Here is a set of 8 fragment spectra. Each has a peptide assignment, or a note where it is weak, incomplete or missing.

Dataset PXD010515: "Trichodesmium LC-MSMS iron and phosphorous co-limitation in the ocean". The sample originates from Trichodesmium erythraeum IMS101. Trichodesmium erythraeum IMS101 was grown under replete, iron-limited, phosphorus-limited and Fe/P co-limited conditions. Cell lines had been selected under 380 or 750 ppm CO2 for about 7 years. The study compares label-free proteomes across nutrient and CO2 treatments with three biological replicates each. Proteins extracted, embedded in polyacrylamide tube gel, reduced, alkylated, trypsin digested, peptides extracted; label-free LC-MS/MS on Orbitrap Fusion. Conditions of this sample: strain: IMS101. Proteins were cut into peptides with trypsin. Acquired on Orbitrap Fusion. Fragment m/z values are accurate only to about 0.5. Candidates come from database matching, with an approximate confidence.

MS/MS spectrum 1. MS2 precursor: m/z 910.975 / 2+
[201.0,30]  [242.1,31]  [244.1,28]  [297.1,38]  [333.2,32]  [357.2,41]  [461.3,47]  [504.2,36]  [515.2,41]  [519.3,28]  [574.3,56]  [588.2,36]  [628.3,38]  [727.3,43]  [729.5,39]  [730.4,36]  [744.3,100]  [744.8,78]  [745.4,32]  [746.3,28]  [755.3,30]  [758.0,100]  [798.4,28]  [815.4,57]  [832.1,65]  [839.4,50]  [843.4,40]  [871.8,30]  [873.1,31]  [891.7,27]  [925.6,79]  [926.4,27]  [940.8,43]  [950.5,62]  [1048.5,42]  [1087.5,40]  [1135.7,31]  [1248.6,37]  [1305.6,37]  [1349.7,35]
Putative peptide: TGTVIGSAGYVAPEQSVGK
Confidence: 60%
Other candidates: none
Assigned peaks:
[201.0,30][unknown]  [242.1,31][b3-H2O]  [244.1,28][unknown]  [297.1,38][unknown]  [333.2,32][unknown]  [357.2,41][unknown]  [461.3,47][unknown]  [504.2,36][unknown]  [515.2,41][unknown]  [519.3,28][unknown]  [574.3,56][unknown]  [588.2,36][unknown]  [628.3,38][unknown]  [727.3,43][unknown]  [729.5,39][unknown]  [730.4,36][unknown]  [744.3,100][y7 or b9]  [744.8,78][unknown]  [745.4,32][unknown]  [746.3,28][unknown]  [755.3,30][unknown]  [758.0,100][unknown]  [798.4,28][y8-NH3]  [815.4,57][y8]  [832.1,65][y17^2]  [839.4,50][unknown]  [843.4,40][unknown]  [871.8,30][unknown]  [873.1,31][unknown]  [891.7,27][unknown]  [925.6,79][unknown]  [926.4,27][unknown]  [940.8,43][unknown]  [950.5,62][unknown]  [1048.5,42][unknown]  [1087.5,40][unknown]  [1135.7,31][unknown]  [1248.6,37][unknown]  [1305.6,37][unknown]  [1349.7,35][y14]

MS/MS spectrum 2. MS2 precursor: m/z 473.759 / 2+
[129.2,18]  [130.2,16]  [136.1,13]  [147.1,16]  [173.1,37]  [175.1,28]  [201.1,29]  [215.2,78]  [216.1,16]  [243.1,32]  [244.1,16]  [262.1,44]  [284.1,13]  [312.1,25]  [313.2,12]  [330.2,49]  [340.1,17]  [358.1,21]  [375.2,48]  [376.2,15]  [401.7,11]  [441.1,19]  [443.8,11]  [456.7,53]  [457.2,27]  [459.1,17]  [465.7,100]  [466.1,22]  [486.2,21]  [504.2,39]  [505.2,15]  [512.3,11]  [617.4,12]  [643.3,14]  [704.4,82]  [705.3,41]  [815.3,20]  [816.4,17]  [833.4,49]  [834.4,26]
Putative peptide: IESIELDK
Confidence: 99%
Other candidates: none
From protein: N-acetyl-gamma-glutamyl-phosphate reductase (argC, Q110V5); Residues: 62-69; Species: Trichodesmium erythraeum
Assigned peaks:
[129.2,18][unknown]  [130.2,16][unknown]  [136.1,13][unknown]  [147.1,16][y1]  [173.1,37][unknown]  [175.1,28][unknown]  [201.1,29][unknown]  [215.2,78][a2]  [216.1,16][unknown]  [243.1,32][b2]  [244.1,16][unknown]  [262.1,44][y2]  [284.1,13][unknown]  [312.1,25][b3-H2O]  [313.2,12][unknown]  [330.2,49][b3]  [340.1,17][unknown]  [358.1,21][y3-NH3]  [375.2,48][y3]  [376.2,15][y3 iso1]  [401.7,11][unknown]  [441.1,19][unknown]  [443.8,11][unknown]  [456.7,53][unknown]  [457.2,27][unknown]  [459.1,17][unknown]  [465.7,100][unknown]  [466.1,22][unknown]  [486.2,21][y4-H2O]  [504.2,39][y4]  [505.2,15][y4 iso1]  [512.3,11][unknown]  [617.4,12][y5]  [643.3,14][unknown]  [704.4,82][y6]  [705.3,41][y6 iso1]  [815.3,20][unknown]  [816.4,17][unknown]  [833.4,49][y7]  [834.4,26][y7 iso1]

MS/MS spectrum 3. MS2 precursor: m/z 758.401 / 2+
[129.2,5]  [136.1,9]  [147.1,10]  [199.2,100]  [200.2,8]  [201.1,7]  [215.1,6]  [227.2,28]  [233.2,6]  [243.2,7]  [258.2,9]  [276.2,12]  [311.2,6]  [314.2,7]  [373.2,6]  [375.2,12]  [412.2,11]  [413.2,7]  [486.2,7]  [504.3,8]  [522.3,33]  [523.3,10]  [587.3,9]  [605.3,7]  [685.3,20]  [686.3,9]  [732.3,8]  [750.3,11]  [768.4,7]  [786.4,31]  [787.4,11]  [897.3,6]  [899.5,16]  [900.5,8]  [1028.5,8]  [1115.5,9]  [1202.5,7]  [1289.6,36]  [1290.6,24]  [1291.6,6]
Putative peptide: IISSSELTYFVEK
Confidence: 99%
Other candidates: none
From protein: Sulfotransferase (Tery_1481, Q115Q4); Residues: 246-258; Species: Trichodesmium erythraeum
Assigned peaks:
[129.2,5][unknown]  [136.1,9][immonium Y]  [147.1,10][y1]  [199.2,100][a2]  [200.2,8][unknown]  [201.1,7][unknown]  [215.1,6][unknown]  [227.2,28][b2]  [233.2,6][unknown]  [243.2,7][unknown]  [258.2,9][y2-H2O]  [276.2,12][y2]  [311.2,6][unknown]  [314.2,7][b3]  [373.2,6][a4]  [375.2,12][y3]  [412.2,11][unknown]  [413.2,7][unknown]  [486.2,7][unknown]  [504.3,8][y4-H2O]  [522.3,33][y4]  [523.3,10][y4 iso1]  [587.3,9][unknown]  [605.3,7][unknown]  [685.3,20][y5]  [686.3,9][y5 iso1]  [732.3,8][unknown]  [750.3,11][precursor-NH3^2]  [768.4,7][y6-H2O]  [786.4,31][y6]  [787.4,11][y6 iso1]  [897.3,6][unknown]  [899.5,16][y7]  [900.5,8][y7 iso1]  [1028.5,8][y8]  [1115.5,9][y9]  [1202.5,7][y10]  [1289.6,36][y11]  [1290.6,24][y11 iso1]  [1291.6,6][unknown]

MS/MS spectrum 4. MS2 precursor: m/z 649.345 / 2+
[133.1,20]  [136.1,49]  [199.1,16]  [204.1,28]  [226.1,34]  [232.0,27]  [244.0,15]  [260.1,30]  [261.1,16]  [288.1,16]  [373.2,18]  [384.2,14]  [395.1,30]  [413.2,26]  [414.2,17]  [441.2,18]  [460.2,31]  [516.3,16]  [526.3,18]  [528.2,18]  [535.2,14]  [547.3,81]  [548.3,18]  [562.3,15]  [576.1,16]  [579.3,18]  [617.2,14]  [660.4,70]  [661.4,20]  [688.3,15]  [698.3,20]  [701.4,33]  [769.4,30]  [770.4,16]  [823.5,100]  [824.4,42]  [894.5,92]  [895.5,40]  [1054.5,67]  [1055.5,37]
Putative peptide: GSVC[Carbamidomethyl]AYLSSILK
Confidence: 99%
Other candidates: none
From protein: tetrahydrofolate synthase (Tery_1603, Q115E2); Residues: 49-60; Species: Trichodesmium erythraeum
Assigned peaks:
[133.1,20][unknown]  [136.1,49][immonium Y]  [199.1,16][unknown]  [204.1,28][unknown]  [226.1,34][b3-H2O]  [232.0,27][unknown]  [244.0,15][b3]  [260.1,30][y2]  [261.1,16][unknown]  [288.1,16][unknown]  [373.2,18][y3]  [384.2,14][unknown]  [395.1,30][unknown]  [413.2,26][unknown]  [414.2,17][unknown]  [441.2,18][unknown]  [460.2,31][y4]  [516.3,16][unknown]  [526.3,18][unknown]  [528.2,18][y9^2]  [535.2,14][unknown]  [547.3,81][y5]  [548.3,18][y5 iso1]  [562.3,15][unknown]  [576.1,16][unknown]  [579.3,18][unknown]  [617.2,14][unknown]  [660.4,70][y6]  [661.4,20][y6 iso1]  [688.3,15][unknown]  [698.3,20][unknown]  [701.4,33][unknown]  [769.4,30][unknown]  [770.4,16][unknown]  [823.5,100][y7]  [824.4,42][y7 iso1]  [894.5,92][y8]  [895.5,40][y8 iso1]  [1054.5,67][y9]  [1055.5,37][y9 iso1]

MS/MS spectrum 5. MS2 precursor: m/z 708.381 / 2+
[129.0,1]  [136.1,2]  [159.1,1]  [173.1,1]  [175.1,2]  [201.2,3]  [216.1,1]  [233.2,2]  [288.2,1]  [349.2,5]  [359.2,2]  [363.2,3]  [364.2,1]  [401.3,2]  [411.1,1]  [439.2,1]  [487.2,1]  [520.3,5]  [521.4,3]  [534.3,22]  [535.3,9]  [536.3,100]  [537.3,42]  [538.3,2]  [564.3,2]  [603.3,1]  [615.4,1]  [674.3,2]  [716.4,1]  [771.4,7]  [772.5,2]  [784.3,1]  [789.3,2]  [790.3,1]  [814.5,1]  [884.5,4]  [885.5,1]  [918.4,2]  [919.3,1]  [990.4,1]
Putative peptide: MGDDLLGVVDILR
Confidence: 90%
Other candidates: none
From protein: site-specific DNA-methyltransferase (adenine-specific) (Tery_4473, Q10WB4); Residues: 518-530; Species: Trichodesmium erythraeum
Assigned peaks:
[129.0,1][unknown]  [136.1,2][unknown]  [159.1,1][unknown]  [173.1,1][unknown]  [175.1,2][unknown]  [201.2,3][unknown]  [216.1,1][unknown]  [233.2,2][unknown]  [288.2,1][unknown]  [349.2,5][unknown]  [359.2,2][unknown]  [363.2,3][unknown]  [364.2,1][unknown]  [401.3,2][unknown]  [411.1,1][unknown]  [439.2,1][unknown]  [487.2,1][unknown]  [520.3,5][unknown]  [521.4,3][unknown]  [534.3,22][unknown]  [535.3,9][unknown]  [536.3,100][unknown]  [537.3,42][unknown]  [538.3,2][unknown]  [564.3,2][unknown]  [603.3,1][unknown]  [615.4,1][unknown]  [674.3,2][unknown]  [716.4,1][unknown]  [771.4,7][y7]  [772.5,2][y7 iso1]  [784.3,1][unknown]  [789.3,2][unknown]  [790.3,1][unknown]  [814.5,1][unknown]  [884.5,4][y8]  [885.5,1][y8 iso1]  [918.4,2][unknown]  [919.3,1][unknown]  [990.4,1][unknown]

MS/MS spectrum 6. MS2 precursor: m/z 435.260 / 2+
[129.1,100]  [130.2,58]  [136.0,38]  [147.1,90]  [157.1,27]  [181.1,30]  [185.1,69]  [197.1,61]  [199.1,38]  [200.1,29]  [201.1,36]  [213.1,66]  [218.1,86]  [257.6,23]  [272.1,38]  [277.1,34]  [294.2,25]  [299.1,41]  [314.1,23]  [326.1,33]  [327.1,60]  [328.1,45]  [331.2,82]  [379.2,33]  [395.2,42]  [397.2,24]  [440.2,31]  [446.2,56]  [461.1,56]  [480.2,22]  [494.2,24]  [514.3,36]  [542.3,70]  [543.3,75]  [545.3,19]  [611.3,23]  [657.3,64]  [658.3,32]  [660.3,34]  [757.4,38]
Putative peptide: VLYYIAK
Confidence: 99%
Other candidates: none
From protein: UDP-glucuronate decarboxylase (Tery_2478, Q111Y7); Residues: 516-522; Species: Trichodesmium erythraeum
Assigned peaks:
[129.1,100][unknown]  [130.2,58][unknown]  [136.0,38][immonium Y]  [147.1,90][y1]  [157.1,27][unknown]  [181.1,30][unknown]  [185.1,69][a2]  [197.1,61][unknown]  [199.1,38][unknown]  [200.1,29][unknown]  [201.1,36][unknown]  [213.1,66][b2]  [218.1,86][y2]  [257.6,23][unknown]  [272.1,38][unknown]  [277.1,34][unknown]  [294.2,25][unknown]  [299.1,41][unknown]  [314.1,23][y3-NH3]  [326.1,33][unknown]  [327.1,60][unknown]  [328.1,45][unknown]  [331.2,82][y3]  [379.2,33][unknown]  [395.2,42][unknown]  [397.2,24][unknown]  [440.2,31][unknown]  [446.2,56][unknown]  [461.1,56][unknown]  [480.2,22][unknown]  [494.2,24][y4]  [514.3,36][unknown]  [542.3,70][unknown]  [543.3,75][unknown]  [545.3,19][unknown]  [611.3,23][unknown]  [657.3,64][y5]  [658.3,32][y5 iso1]  [660.3,34][unknown]  [757.4,38][unknown]

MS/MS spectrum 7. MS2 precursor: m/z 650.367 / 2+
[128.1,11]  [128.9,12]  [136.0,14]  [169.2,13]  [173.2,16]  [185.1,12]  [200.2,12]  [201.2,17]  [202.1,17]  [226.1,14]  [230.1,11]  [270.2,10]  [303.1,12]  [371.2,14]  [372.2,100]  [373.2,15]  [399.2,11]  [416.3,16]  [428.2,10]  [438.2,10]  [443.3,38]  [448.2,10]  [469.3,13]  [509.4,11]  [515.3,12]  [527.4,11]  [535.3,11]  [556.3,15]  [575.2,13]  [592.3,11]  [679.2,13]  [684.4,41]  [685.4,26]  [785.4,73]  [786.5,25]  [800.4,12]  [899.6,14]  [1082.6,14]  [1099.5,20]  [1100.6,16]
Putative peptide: VTSNLTGAIAPQK
Confidence: 99%
Other candidates: none
From protein: Uncharacterized protein (Tery_1180, Q116N6); Residues: 126-138; Species: Trichodesmium erythraeum
Assigned peaks:
[128.1,11][unknown]  [128.9,12][unknown]  [136.0,14][unknown]  [169.2,13][unknown]  [173.2,16][a2]  [185.1,12][unknown]  [200.2,12][unknown]  [201.2,17][b2]  [202.1,17][unknown]  [226.1,14][unknown]  [230.1,11][unknown]  [270.2,10][b3-H2O]  [303.1,12][unknown]  [371.2,14][unknown]  [372.2,100][y3]  [373.2,15][y3 iso1]  [399.2,11][unknown]  [416.3,16][unknown]  [428.2,10][unknown]  [438.2,10][unknown]  [443.3,38][y4]  [448.2,10][unknown]  [469.3,13][unknown]  [509.4,11][unknown]  [515.3,12][b5]  [527.4,11][unknown]  [535.3,11][unknown]  [556.3,15][y5]  [575.2,13][unknown]  [592.3,11][unknown]  [679.2,13][unknown]  [684.4,41][y7]  [685.4,26][unknown]  [785.4,73][y8]  [786.5,25][y8 iso1]  [800.4,12][unknown]  [899.6,14][unknown]  [1082.6,14][y11-NH3]  [1099.5,20][y11]  [1100.6,16][y11 iso1]

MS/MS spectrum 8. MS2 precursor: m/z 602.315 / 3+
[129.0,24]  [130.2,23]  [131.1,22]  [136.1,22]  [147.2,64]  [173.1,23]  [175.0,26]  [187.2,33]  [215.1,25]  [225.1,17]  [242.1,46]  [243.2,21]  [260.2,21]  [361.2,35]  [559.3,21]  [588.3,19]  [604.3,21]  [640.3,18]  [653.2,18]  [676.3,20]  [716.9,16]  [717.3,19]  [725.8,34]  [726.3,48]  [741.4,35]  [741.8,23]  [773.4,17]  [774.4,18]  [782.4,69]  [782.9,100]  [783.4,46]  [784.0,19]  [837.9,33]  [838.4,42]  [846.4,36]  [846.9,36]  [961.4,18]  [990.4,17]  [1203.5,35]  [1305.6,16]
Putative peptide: IQIEDDRTGTSLDTIK
Confidence: 90%
Other candidates: none
From protein: Alpha-1,4 glucan phosphorylase (Tery_0218, Q119W7); Residues: 16-31; Species: Trichodesmium erythraeum
Assigned peaks:
[129.0,24][y1-H2O]  [130.2,23][unknown]  [131.1,22][unknown]  [136.1,22][unknown]  [147.2,64][y1]  [173.1,23][unknown]  [175.0,26][unknown]  [187.2,33][unknown]  [215.1,25][unknown]  [225.1,17][b2-NH3]  [242.1,46][b2]  [243.2,21][unknown]  [260.2,21][y2]  [361.2,35][y3]  [559.3,21][unknown]  [588.3,19][unknown]  [604.3,21][unknown]  [640.3,18][unknown]  [653.2,18][unknown]  [676.3,20][y6]  [716.9,16][y13-H2O^2]  [717.3,19][unknown]  [725.8,34][unknown]  [726.3,48][y13^2]  [741.4,35][unknown]  [741.8,23][unknown]  [773.4,17][b14^2 or y14-H2O^2]  [774.4,18][unknown]  [782.4,69][unknown]  [782.9,100][y14^2]  [783.4,46][unknown]  [784.0,19][unknown]  [837.9,33][unknown]  [838.4,42][unknown]  [846.4,36][unknown]  [846.9,36][y15^2]  [961.4,18][unknown]  [990.4,17][unknown]  [1203.5,35][unknown]  [1305.6,16][unknown]